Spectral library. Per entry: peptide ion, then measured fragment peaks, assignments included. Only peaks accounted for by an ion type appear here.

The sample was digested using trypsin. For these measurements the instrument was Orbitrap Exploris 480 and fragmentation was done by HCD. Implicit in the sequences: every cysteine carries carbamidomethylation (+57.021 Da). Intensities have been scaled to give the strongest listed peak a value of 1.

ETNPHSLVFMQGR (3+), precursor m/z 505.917
120.081 1.000 <imm(F)> / 158.093 0.243 <y1-NH3> / 173.128 0.025 <SL-CO internal> / 175.119 0.104 <y1> / 186.087 0.161 <QG internal> / 201.123 0.106 <SL internal> / 212.103 0.046 <NP internal> / 213.086 0.045 <b2-H2O>
219.149 0.028 <VF-CO internal> / 225.098 0.033 <HS internal> / 231.096 0.023 <b2> / 232.140 0.101 <y2> / 235.119 0.109 <PH internal> / 246.124 0.028 <y4^2> / 247.144 0.031 <VF internal> / 260.106 0.036 <MQ internal>
319.657 0.031 <y5^2> / 322.151 0.024 <PHS internal> / 327.127 0.036 <b3-H2O> / 343.172 0.064 <y3-NH3> / 360.198 0.302 <y3> / 474.210 0.026 <y4-NH3> / 491.239 0.430 <y4> / 528.770 0.031 <y9-H2O^2>
537.778 0.054 <y9^2> / 561.238 0.071 <b5-H2O> / 586.308 0.027 <y10^2> / 638.307 0.534 <y5> / 648.271 0.191 <b6-H2O> / 737.375 0.107 <y6> / 761.357 0.210 <b7-H2O> / 779.368 0.030 <b7>
850.460 0.059 <y7> / 860.427 0.179 <b8-H2O> / 878.439 0.028 <b8> / 937.491 0.142 <y8> / 1007.491 0.033 <b9-H2O>
ID confidence: 0.99

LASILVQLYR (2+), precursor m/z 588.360
136.076 1.000 <imm(Y)> / 157.134 0.461 <a2> / 158.092 0.158 <y1-NH3> / 175.119 0.838 <y1> / 185.129 0.464 <b2> / 244.167 0.071 <a3> / 254.149 0.318 <b3-H2O> / 272.157 0.199 <b3>
296.199 0.076 <SIL-H2O internal> / 314.209 0.086 <SIL internal> / 367.238 0.130 <b4-H2O> / 451.270 0.074 <y3> / 579.325 0.355 <y4> / 678.395 0.610 <y5> / 791.478 0.811 <y6> / 904.564 0.132 <y7>
991.594 0.643 <y8> / 1062.628 0.214 <y9>
ID confidence: 0.98

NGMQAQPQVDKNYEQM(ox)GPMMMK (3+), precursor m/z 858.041
129.102 0.574 <y1-H2O> / 130.087 0.198 <y1-NH3> / 136.076 0.379 <imm(Y)> / 144.078 0.333 <a2> / 147.113 0.231 <y1> / 172.072 0.888 <b2> / 278.156 0.229 <y2> / 286.087 0.240 <b3-NH3>
303.112 0.783 <b3> / 317.130 0.178 <GMQ internal> / 325.186 0.518 <PQV internal> / 328.162 0.151 <QAQ internal> / 409.197 0.204 <y3> / 414.148 0.177 <b4-NH3> / 431.173 0.125 <b4> / 440.219 0.231 <PQVD internal>
485.186 0.159 <b5-NH3> / 502.210 0.214 <b5> / 613.240 0.110 <b6-NH3> / 637.299 0.185 <y5> / 694.319 0.444 <y6> / 923.418 0.129 <y15^2> / 939.932 0.761 <y16-CH4SO^2> / 971.931 0.709 <y16^2>
972.430 1.000 <y16^2 13C> / 1027.464 0.259 <y17-NH3^2> / 1098.447 0.175 <y9> / 1197.522 0.141 <y10-CH4SO> / 1618.677 0.123 <y13>
ID confidence: 0.99

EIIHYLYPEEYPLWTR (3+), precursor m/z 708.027
136.076 1.000 <imm(Y)> / 175.120 0.186 <y1> / 336.695 0.183 <y5^2> / 462.242 0.111 <y3> / 493.278 0.103 <b4> / 575.336 0.113 <y4> / 656.342 0.234 <b5> / 672.381 0.746 <y5>
741.427 0.087 <a6> / 769.435 0.243 <b6> / 835.447 0.226 <y6> / 932.490 0.263 <b7> / 964.493 0.210 <y7> / 1093.537 0.130 <y8> / 1190.593 0.113 <y9>
ID confidence: 0.99

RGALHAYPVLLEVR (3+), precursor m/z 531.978
136.076 0.475 <imm(Y)> / 175.119 0.283 <y1> / 268.158 1.000 <b5^2> / 274.189 0.149 <y2> / 303.677 0.556 <b6^2> / 310.213 0.050 <PVL internal> / 370.256 0.070 <a4> / 376.202 0.067 <b7-H2O^2>
385.207 0.123 <b7^2> / 398.252 0.226 <b4> / 413.262 0.093 <y7^2> / 516.310 0.121 <y4> / 535.311 0.133 <b5> / 578.352 0.053 <a6> / 606.351 0.151 <b6> / 629.398 0.322 <y5>
728.460 0.121 <y6> / 741.420 0.136 <a7> / 751.397 0.360 <b7-H2O> / 769.408 0.179 <b7> / 825.519 0.687 <y7> / 988.584 0.092 <y8> / 1059.627 0.046 <y9> / 1060.613 0.046 <b10-H2O>
ID confidence: 0.99